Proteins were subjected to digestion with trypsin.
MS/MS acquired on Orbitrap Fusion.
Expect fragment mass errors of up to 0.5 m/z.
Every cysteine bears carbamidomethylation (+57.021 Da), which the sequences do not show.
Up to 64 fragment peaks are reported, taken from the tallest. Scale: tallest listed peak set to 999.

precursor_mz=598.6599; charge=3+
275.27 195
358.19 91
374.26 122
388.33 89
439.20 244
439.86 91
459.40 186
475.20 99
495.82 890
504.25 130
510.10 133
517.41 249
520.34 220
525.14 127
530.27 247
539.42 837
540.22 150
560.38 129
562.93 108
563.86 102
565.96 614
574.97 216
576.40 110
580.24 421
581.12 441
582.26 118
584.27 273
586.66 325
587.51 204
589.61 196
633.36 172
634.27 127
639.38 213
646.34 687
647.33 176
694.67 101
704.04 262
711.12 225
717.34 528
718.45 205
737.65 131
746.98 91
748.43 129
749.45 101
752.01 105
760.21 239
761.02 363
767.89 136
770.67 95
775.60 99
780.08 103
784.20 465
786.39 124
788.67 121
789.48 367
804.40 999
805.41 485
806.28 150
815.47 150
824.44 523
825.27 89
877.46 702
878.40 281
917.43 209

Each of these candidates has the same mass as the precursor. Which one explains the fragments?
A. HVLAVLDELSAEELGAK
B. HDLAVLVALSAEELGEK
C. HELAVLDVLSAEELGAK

Final answer: A, HVLAVLDELSAEELGAK. A count of matched b and y ions gives 23 for A, 9 for B and 19 for C.

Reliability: confident
Assigned peaks: 275.27 y3+ | 388.33 y4+ | 439.20 b8++ | 459.40 y9++ | 495.82 b9++ | 517.41 y5+ | 520.34 b5+ | 539.42 b10++ | 565.96 b11-H2O++ | 574.97 b11++ | 581.12 y11++ | 633.36 b6+ | 639.38 b12++ | 646.34 y6+ | 647.33 y6+ isotope | 704.04 b13++ | 717.34 y7+ | 718.45 y7+ isotope | 748.43 b7+ | 804.40 y8+ | 805.41 y8+ isotope | 824.44 b16++ | 877.46 b8+ | 878.40 b8+ isotope | 917.43 y9+